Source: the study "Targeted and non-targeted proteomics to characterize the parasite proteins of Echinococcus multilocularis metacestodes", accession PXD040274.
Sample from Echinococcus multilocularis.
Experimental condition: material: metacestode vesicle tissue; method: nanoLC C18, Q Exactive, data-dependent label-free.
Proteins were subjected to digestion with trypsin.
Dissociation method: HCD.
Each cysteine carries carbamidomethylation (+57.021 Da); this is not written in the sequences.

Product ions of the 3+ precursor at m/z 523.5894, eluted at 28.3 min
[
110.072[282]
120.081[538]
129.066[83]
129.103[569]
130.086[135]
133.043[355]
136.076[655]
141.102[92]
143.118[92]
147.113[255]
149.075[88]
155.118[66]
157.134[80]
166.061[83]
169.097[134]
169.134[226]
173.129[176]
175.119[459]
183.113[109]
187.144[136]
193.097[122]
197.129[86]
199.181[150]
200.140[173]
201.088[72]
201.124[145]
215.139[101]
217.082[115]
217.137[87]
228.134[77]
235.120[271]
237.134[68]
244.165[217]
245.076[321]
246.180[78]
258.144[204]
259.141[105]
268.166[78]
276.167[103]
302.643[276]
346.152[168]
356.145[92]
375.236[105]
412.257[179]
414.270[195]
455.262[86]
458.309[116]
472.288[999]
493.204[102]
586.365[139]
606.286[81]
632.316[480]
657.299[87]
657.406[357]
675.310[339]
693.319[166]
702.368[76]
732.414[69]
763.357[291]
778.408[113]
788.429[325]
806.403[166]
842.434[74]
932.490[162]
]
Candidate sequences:
1. HPEELSLMCPVTR	0.99
Mods: only the fixed ones
Elemental formula: C66H109N19O21S2
Calculated monoisotopic mass: 1567.7487 Da
Precursor error: -1.5 ppm
Matched intensity: 39%
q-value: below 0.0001
Observed mass: 1567.746 Da
Ions assigned: 175.119: y_1, 276.167: y_2, 375.236: y_3, 472.288: y_4, 632.316: y_5, 763.357: y_6, 235.120: b_2, 493.204: b_4, 606.286: b_5, 693.319: b_6, 806.403: b_7, 259.141: y_2-17, 455.262: y_4-17, 228.134: y_4-17^2+, 346.152: b_3-18, 675.310: b_6-18, 778.408: a_7, 356.145: internal PEE, 110.072: immonium H, 133.043: immonium C(cam)